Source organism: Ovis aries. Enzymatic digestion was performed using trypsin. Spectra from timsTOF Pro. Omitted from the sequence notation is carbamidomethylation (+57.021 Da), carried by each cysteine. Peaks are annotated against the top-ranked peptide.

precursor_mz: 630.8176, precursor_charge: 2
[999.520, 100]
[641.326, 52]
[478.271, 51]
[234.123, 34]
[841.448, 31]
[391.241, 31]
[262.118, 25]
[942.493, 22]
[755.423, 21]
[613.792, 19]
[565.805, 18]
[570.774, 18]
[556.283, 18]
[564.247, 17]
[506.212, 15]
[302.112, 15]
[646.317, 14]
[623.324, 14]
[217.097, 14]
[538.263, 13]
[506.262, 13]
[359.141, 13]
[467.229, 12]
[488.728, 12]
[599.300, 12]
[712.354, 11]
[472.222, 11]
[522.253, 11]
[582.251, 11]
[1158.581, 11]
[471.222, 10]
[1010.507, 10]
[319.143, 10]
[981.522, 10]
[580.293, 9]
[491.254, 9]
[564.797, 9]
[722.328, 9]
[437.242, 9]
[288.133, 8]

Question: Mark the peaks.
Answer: 391.24 is y3 +MIK; 478.27 is y4 +S; 641.33 is y5 +Y; 841.45 is y7 +SL; 942.49 is y8 +T; 999.52 is y9 +G; 262.12 is b2 +NF; 319.14 is b3 +G; 623.32 is y5-H2O; 981.52 is y9-H2O; 491.25 is y9-H2O^2; 564.80 is y10-H2O^2; 302.11 is b3-NH3; 234.12 is a2

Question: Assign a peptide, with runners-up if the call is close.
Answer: NFGTSLYSMIK, probability 99%

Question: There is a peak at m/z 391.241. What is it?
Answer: The peak at m/z 391.241 is the ion y3, which here means the last 3 residues (MIK), charge 1+.